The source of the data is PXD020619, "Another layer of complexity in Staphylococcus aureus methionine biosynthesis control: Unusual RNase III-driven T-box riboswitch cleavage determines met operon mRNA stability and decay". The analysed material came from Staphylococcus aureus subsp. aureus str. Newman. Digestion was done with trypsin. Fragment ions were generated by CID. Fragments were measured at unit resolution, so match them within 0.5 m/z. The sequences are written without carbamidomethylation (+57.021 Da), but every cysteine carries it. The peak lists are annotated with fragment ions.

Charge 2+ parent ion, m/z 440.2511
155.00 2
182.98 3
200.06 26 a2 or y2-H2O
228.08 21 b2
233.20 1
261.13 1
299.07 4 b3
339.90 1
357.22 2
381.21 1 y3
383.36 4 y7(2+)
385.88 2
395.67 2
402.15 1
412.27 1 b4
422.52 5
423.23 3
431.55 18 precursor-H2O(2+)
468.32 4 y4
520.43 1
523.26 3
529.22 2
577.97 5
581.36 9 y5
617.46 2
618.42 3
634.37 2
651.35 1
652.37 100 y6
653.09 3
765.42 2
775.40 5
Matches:
  NIALSYAK 99%
Modifications: none | Molecular formula: C40H66N10O12 | Theoretical neutral mass: 878.4862 Da | Protein: Ketol-acid reductoisomerase (NADP(+)) (ilvC, A6QIQ2) | Protein positions: 162-169 | Measured neutral mass: 878.488 Da | Stretches of unproven order: Y6-K8